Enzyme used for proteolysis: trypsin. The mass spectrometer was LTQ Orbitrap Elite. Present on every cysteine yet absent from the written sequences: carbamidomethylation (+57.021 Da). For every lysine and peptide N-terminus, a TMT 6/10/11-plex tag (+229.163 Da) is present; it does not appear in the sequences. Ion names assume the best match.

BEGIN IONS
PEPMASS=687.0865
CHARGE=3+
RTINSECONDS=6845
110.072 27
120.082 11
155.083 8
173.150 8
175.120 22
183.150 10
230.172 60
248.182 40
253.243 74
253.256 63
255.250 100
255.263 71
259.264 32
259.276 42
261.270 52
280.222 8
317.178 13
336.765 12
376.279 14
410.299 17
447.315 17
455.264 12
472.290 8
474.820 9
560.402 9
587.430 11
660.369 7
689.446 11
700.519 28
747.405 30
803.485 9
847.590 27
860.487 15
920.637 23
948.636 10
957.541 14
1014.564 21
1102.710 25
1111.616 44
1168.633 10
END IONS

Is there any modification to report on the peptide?
Negative.

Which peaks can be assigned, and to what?
120.082 imm F, 175.120 y1, 230.172 cleaved tag, 455.264 y4-NH3, 472.290 y4, 474.820 b4²⁺, 587.430 b1, 660.369 y6, 700.519 b2, 747.405 y7, 847.590 b3, 860.487 y8, 920.637 a4, 948.636 b4, 957.541 y9, 1014.564 y10, 1102.710 b6, 1111.616 y11

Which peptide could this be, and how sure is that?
{"KLFTPGPLSTSPTVR": 0.99}

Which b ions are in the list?
b1, b2, b3, b4 and b6.

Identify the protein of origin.
Alanine--glyoxylate aminotransferase (MGAL_10B063802, A0A8B6CXJ2), residues 51 to 65.